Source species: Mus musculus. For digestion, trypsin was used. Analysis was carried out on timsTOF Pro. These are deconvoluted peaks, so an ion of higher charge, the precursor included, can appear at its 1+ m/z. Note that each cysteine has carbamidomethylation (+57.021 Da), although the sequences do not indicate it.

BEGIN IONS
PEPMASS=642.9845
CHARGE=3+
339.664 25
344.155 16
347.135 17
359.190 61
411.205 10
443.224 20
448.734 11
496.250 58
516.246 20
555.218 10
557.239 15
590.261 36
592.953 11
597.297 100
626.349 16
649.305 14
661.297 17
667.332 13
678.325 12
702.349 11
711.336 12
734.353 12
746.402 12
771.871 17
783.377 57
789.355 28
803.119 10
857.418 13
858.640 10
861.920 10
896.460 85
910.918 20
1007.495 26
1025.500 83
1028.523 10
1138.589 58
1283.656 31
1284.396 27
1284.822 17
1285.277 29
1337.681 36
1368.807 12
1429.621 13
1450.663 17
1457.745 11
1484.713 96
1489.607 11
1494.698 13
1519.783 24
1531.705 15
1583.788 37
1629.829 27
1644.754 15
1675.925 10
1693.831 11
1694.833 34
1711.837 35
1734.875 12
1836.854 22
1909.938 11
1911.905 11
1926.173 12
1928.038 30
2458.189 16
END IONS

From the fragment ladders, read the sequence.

Precursor neutral mass is 1925.932 Da (m/z 642.9845, charge state 3+).

y-ion ladder, read starting at the C-terminus, from H2O plus a proton (19.018):
y 359.190: +340.172 = a gap that this step does not resolve
y 496.250: +137.060 = H
y 597.297: +101.047 = T
y 783.377: +186.080 = W
y 896.460: +113.083 = L/I
y 1025.500: +129.040 = E
y 1138.589: +113.089 = L/I
y 1337.681: +199.092 = a gap consistent with A + Q
y 1484.713: +147.032 = M(+15.99)
y 1583.788: +99.075 = V
y 1711.837: +128.049 = Q
Between the last y ion and the whole peptide (MH+): 215.10 = a gap consistent with N + T, or Q + S

b series | from N-terminus | start H+ (1.007):
b 344.155: +343.148 = a gap that this step does not resolve
b 443.224: +99.069 = V
b 590.261: +147.037 = M(+15.99)
b 661.297: +71.036 = A
b 789.355: +128.058 = Q

Sequence with mass gaps: [215.10]QVM(+15.99)AQLELWTH[340.172]. L = Leu or Ile.

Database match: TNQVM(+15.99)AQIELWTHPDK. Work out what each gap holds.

TN accounts for the 215.10 gap (calc. 215.091).
PDK accounts for the 340.172 gap (calc. 340.175).
The peptide's calculated mass is 1925.931 Da.

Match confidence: 0.99
Matched peaks: 344.155 b3, 347.135 internal M(+15.99)AQ, 359.190 y3, 443.224 b4, 448.734 y7^2+, 496.250 y4, 590.261 b5, 597.297 y5, 661.297 b6, 734.353 y12-NH3^2+, 783.377 y6, 789.355 b7, 896.460 y7, 1007.495 y8-H2O, 1025.500 y8, 1138.589 y9, 1337.681 y11, 1484.713 y12, 1519.783 y13-CH4SO, 1583.788 y13, 1693.831 y14-H2O, 1694.833 y14-NH3, 1711.837 y14